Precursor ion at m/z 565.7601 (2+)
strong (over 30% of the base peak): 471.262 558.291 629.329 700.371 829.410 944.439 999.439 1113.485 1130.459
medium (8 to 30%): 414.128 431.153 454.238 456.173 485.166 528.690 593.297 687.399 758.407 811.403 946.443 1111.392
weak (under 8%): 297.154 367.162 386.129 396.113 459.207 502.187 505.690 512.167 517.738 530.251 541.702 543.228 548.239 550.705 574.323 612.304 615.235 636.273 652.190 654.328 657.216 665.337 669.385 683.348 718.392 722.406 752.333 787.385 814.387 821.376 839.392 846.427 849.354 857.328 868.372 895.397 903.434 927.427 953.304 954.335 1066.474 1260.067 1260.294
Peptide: WDEAASPQAR
Est. probability: 99%
Modifications: none; Calculated mass: 1129.5152 Da; Explained intensity: 51%; Backbone bonds with an ion: 6 of 9; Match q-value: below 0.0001; Protein match: UBX domain-containing protein (PDIGIT_LOCUS14649, A0A9W4XZ62)
Peak labels: 297.154 [internal PQA], 431.153 [b3], 454.238 [y4-NH3], 471.262 [y4], 502.187 [b4], 558.291 [y5], 612.304 [y6-NH3], 629.329 [y6], 683.348 [y7-NH3], 700.371 [y7], 811.403 [y8-H2O], 829.410 [y8], 944.439 [y9]

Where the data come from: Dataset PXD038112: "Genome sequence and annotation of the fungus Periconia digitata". The sample was taken from Periconia digitata. Peptides were produced with trypsin as the protease. These spectra were measured on timsTOF Pro.